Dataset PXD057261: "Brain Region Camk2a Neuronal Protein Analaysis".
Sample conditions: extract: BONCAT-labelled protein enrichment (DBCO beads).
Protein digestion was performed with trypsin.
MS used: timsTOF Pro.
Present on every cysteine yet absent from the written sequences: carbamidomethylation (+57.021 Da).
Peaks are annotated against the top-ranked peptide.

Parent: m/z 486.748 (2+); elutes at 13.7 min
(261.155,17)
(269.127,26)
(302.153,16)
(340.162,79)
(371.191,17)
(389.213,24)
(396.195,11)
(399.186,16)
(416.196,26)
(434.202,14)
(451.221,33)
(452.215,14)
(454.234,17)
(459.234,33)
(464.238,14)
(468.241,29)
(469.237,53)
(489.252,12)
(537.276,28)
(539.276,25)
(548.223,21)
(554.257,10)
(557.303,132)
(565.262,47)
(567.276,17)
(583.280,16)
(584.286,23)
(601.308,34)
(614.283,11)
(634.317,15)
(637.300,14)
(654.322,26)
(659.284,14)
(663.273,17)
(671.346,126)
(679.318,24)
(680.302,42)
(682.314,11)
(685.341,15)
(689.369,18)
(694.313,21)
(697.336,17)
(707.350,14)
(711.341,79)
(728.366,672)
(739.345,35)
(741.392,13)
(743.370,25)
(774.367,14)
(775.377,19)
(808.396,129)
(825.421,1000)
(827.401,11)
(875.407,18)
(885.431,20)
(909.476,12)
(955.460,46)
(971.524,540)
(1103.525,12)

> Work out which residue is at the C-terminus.
K (lysine).

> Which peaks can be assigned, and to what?
261.155 -> y2 +NK | 389.213 -> y3 +Q | 557.303 -> y5 +AP | 671.346 -> y6 +N | 728.366 -> y7 +G | 825.421 -> y8 +P | 302.153 -> b3 +FPG | 416.196 -> b4 +N | 584.286 -> b6 +AP | 469.237 -> y4-NH3 | 654.322 -> y6-NH3 | 711.341 -> y7-NH3 | 808.396 -> y8-NH3 | 340.162 -> internal PQN

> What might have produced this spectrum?
FPGNAPQNK
Confidence: 0.99